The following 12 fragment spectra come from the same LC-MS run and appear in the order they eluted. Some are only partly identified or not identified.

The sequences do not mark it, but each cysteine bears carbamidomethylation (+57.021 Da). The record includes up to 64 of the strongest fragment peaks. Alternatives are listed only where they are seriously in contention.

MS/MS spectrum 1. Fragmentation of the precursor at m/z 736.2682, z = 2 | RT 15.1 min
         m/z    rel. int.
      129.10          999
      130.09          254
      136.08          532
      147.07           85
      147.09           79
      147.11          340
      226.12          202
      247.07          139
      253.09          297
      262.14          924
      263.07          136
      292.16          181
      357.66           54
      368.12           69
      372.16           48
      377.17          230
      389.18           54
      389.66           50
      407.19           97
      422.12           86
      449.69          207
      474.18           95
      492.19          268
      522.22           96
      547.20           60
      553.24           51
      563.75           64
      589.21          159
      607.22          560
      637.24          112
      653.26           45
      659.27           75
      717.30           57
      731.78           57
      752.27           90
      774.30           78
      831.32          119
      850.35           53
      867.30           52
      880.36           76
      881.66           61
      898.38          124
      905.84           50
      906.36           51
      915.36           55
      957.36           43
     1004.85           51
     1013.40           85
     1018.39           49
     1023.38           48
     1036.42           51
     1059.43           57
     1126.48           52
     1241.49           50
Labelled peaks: nothing assigned
First choice: no confident match

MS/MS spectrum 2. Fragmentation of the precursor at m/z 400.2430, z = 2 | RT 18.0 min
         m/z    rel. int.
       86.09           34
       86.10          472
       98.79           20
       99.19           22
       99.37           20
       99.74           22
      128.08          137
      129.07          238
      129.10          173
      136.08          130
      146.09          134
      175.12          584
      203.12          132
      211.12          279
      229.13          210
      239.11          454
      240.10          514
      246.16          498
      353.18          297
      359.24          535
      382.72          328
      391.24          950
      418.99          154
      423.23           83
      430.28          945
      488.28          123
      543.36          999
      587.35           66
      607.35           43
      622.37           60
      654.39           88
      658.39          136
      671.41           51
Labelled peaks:
- immonium L/I, 86.10
- y1+, 175.12
- a2+, 229.13
- b2-H2O+, 239.11
- b2-NH3+, 240.10
- y2+, 246.16
- b3-NH3+, 353.18
- y3+, 359.24
- prec-H2O++, 391.24
- b4-H2O+, 423.23
- y4+, 430.28
- y5+, 543.36
- b6-H2O+, 607.35
- y6-NH3+, 654.39
- y6+, 671.41
First choice: QQLAIAR, high
PTMs: none; Formula: C34H62N12O10; Error: +0.3 ppm; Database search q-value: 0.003; Species: Mycolicibacterium smegmatis

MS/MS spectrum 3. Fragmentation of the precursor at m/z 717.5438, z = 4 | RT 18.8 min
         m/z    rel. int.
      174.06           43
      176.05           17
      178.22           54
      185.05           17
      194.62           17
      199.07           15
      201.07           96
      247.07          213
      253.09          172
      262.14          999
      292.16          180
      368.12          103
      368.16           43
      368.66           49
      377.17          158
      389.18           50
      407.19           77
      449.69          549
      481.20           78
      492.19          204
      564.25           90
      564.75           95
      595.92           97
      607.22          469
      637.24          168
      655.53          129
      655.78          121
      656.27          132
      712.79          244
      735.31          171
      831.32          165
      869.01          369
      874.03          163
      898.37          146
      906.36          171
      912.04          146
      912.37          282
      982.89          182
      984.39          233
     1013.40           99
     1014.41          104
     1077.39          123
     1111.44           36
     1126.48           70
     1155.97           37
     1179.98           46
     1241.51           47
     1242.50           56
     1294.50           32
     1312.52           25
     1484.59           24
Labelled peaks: nothing assigned
First choice: none found

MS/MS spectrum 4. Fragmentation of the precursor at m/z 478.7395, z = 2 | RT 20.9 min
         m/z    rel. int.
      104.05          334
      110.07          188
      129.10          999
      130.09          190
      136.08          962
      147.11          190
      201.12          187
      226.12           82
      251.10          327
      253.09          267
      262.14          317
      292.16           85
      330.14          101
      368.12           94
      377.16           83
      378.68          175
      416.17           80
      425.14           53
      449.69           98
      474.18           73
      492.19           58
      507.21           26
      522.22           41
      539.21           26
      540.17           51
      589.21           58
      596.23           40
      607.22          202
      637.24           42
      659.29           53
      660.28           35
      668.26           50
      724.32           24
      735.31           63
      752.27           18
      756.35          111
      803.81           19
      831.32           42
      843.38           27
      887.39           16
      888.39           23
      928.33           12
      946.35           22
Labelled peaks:
- y1-H2O+, 129.10
- y1-NH3+, 130.09
- immonium Y, 136.08
- y1+, 147.11
- b2+, 201.12
- y6++, 378.68
- y6+, 756.35
- y7+, 843.38
First choice: ISPDYYAK, low

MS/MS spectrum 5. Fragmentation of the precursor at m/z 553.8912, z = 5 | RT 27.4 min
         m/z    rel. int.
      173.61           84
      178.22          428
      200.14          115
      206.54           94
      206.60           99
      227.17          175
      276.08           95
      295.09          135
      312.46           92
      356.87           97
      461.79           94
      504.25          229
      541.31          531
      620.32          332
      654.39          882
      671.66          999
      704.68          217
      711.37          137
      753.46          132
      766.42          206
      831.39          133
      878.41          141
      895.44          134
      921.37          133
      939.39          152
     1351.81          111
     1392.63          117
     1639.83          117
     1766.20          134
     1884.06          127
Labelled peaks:
- b5+, 541.31
- b6+, 654.39
- y18+++, 671.66
- y19+++, 704.68
- y12++, 711.37
- b7+, 753.46
First choice: RLGVDLVGGDQSFEKRPYPPGQHGR, low

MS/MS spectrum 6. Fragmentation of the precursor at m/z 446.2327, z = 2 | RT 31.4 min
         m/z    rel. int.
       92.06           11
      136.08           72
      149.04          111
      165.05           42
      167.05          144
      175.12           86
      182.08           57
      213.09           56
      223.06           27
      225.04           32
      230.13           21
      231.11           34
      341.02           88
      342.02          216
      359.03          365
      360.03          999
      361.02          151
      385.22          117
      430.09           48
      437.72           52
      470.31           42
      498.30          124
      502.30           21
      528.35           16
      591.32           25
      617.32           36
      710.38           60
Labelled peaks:
- immonium Y, 136.08
- y1+, 182.08
- b3+, 385.22
- prec-NH3++, 437.72
- a4+, 470.31
- b4+, 498.30
- b6+, 710.38
First choice: RVEIPDY, low

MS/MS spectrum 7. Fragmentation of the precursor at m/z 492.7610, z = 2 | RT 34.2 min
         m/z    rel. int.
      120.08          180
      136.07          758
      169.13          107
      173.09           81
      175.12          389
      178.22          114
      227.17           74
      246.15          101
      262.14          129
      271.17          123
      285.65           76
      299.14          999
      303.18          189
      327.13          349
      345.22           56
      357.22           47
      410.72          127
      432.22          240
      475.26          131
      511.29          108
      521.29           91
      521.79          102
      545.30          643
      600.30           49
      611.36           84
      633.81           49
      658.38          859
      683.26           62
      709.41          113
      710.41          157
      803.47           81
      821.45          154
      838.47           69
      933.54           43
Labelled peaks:
- immonium Y, 136.07
- y1+, 175.12
- int(IL), 227.17
- a2+, 299.14
- y3+, 303.18
- b2+, 327.13
- y4+, 432.22
- y5+, 545.30
- y6+, 658.38
- y7+, 821.45
First choice: YYILEAGR, fairly high
PTMs: none; Formula: C46H69N11O13; Error: -0.2 ppm; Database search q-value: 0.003; Species: Mycolicibacterium smegmatis

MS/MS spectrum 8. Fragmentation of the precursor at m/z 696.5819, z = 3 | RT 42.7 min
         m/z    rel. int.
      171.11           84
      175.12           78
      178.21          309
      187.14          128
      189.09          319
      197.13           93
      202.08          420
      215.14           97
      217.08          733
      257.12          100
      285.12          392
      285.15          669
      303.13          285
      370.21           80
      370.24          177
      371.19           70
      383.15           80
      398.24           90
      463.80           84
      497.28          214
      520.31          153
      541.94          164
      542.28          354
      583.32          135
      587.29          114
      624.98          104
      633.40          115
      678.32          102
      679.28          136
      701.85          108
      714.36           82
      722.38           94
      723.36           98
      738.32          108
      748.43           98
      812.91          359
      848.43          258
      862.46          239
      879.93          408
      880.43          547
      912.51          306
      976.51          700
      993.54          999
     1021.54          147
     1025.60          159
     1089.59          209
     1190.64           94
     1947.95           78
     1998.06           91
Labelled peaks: nothing assigned
First choice: no reliable match

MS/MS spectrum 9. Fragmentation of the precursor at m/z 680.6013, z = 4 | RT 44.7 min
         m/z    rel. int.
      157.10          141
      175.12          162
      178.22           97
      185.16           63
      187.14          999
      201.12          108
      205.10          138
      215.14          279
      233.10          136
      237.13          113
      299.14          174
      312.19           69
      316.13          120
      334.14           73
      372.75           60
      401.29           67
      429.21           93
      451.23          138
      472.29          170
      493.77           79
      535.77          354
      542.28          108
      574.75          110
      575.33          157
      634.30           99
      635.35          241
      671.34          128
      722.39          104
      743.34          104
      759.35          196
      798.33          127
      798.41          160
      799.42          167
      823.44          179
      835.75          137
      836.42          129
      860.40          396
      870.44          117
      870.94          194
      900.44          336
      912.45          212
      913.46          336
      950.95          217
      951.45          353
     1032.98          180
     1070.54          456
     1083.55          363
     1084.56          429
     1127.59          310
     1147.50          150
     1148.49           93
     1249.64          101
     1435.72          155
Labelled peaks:
- y1+, 175.12
- a2+, 187.14
- y3-NH3++, 205.10
- b2+, 215.14
- int(PLT), 312.19
- y9++, 535.77
- y6+, 759.35
- y23+++, 835.75
- y7+, 860.40
- y9+, 1070.54
First choice: TIGEVASRPLPDGLDQPLTGFENHR, low
Further peaks fit a co-eluting peptide: TMTLNYYSPLR [z=2] - b2+ 233.10, b3+ 334.14, y4+ 472.29, y5+ 635.35, y6+ 798.41, y7+ 912.45

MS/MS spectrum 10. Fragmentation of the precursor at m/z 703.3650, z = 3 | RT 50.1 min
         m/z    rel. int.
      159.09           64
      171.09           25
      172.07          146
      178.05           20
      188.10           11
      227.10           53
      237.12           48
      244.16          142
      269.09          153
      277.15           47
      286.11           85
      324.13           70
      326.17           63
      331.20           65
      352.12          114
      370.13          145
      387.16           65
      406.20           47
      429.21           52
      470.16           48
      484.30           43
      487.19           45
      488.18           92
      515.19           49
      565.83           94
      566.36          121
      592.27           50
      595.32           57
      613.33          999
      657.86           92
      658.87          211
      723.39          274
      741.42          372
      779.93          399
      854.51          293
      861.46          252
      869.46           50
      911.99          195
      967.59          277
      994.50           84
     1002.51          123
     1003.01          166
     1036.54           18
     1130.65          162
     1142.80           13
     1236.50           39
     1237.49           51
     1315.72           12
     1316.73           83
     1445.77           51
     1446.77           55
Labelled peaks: nothing assigned
First choice: unknown

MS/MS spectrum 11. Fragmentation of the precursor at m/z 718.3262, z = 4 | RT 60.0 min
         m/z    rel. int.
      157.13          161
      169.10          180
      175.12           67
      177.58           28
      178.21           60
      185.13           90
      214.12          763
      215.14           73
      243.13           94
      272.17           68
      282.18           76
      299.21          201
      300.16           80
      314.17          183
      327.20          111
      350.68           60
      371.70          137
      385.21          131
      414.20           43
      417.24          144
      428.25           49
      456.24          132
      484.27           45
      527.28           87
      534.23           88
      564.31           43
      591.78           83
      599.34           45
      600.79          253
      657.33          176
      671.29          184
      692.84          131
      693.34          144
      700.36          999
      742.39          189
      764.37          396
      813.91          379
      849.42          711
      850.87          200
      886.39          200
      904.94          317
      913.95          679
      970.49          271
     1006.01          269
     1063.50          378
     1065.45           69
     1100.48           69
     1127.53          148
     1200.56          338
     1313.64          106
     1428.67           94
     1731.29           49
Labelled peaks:
- y1+, 175.12
- y2+, 272.17
- y6++, 371.70
- b4+, 534.23
- b10++, 671.29
- y6+, 742.39
- b13++, 850.87
- b14++, 886.39
First choice: RFDDYRPFEDPFDAPMEPPFEPR, fairly high
PTMs: none; Formula: C132H180N32O39S; Error: -1.7 ppm; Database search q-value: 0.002
Further peaks fit a co-eluting peptide: AAALEAVVDLHTFDPADLER [z=3] - b3+ 214.12, b4+ 327.20, y3+ 417.24, b5+ 456.24, b6+ 527.28, y6+ 700.36, y9+ 1063.50, y10+ 1200.56, y11+ 1313.64, y12+ 1428.67

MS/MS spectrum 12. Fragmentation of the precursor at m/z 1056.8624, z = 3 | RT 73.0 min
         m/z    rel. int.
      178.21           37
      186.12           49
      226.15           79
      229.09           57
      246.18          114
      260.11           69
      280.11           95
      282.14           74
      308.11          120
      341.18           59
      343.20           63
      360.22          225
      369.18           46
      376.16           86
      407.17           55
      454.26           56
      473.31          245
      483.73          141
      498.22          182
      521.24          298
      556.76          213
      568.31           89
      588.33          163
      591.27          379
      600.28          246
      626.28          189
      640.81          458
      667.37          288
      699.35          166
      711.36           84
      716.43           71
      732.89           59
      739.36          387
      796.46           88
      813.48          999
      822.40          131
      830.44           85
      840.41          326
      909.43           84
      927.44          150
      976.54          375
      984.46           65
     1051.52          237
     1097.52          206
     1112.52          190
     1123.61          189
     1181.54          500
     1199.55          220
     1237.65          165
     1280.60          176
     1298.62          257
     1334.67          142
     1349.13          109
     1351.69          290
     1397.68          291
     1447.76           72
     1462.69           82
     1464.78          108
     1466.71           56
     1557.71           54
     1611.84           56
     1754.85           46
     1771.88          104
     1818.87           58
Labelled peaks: nothing assigned
First choice: unidentified

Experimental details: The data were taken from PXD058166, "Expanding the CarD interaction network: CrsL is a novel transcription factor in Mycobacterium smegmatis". The biological material was derived from Mycolicibacterium smegmatis. The sample: material: cells; genotype: ApeB-FLAG; treatment: anhydrotetracycline induction; dose: 10 ng/mL anhydrotetracycline; time: stationary phase (24 h); medium: Middlebrook 7H9 with 0.2% glycerol and 0.05% Tween 80; extract: anti-FLAG immunoprecipitation eluate. Digested with trypsin. Fragmentation was carried out by HCD, with Orbitrap Fusion Lumos as the instrument.